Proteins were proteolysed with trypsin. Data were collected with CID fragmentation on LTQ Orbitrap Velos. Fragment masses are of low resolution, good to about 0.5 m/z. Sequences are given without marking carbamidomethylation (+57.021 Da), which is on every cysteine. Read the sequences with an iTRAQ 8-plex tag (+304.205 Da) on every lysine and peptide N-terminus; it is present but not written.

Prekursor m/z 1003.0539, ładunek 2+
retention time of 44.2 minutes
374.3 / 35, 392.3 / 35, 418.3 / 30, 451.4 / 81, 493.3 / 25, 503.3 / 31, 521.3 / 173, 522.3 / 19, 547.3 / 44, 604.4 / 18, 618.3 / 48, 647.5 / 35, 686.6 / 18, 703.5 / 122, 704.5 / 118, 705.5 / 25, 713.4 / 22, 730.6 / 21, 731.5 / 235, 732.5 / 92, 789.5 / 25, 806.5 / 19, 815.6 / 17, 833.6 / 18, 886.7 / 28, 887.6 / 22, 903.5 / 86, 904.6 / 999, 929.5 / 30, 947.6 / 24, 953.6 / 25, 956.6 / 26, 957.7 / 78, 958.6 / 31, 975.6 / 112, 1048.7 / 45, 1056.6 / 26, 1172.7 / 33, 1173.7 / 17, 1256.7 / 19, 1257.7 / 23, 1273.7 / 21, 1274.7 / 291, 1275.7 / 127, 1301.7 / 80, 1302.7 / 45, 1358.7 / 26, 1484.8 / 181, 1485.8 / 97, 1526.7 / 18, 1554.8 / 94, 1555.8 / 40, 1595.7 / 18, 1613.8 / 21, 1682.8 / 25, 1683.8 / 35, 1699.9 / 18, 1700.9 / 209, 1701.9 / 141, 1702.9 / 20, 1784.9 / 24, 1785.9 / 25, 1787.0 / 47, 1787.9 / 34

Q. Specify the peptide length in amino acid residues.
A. Peptide length = 13 residues.

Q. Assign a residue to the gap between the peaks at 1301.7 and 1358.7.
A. It works out to 57.0, which fits glycine (G) (residue mass 57.0).

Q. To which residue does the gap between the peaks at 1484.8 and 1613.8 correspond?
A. gap=129.0; residue=glutamate (E); residue mass=129.0

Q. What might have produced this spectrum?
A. SEPIPETNEGPVK (very strong)

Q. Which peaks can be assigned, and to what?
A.
* 392.3 = b1
* 451.4 = y1
* 493.3 = a2
* 503.3 = b2-18
* 521.3 = b2
* 522.3 = b2 iso1
* 618.3 = b3
* 647.5 = y3
* 686.6 = y4-18
* 703.5 = a4
* 704.5 = y4
* 705.5 = y4 iso1
* 713.4 = b4-18
* 731.5 = b4
* 732.5 = b4 iso1
* 833.6 = y5
* 947.6 = y6
* 957.7 = b6
* 958.6 = b6 iso1
* 1048.7 = y7
* 1172.7 = b8
* 1173.7 = b8 iso1
* 1256.7 = y9-18
* 1257.7 = y9-17
* 1273.7 = a9
* 1274.7 = y9
* 1275.7 = y9 iso1
* 1301.7 = b9
* 1302.7 = b9 iso1
* 1358.7 = b10
* 1484.8 = y11
* 1485.8 = y11 iso1
* 1554.8 = b12
* 1555.8 = b12 iso1
* 1613.8 = y12

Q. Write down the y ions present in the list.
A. y1, y3, y4, y5, y6, y7, y9, y11 and y12.

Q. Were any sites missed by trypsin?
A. It has none.

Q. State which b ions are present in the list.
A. b1, b2, b3, b4, b6, b8, b9, b10 and b12.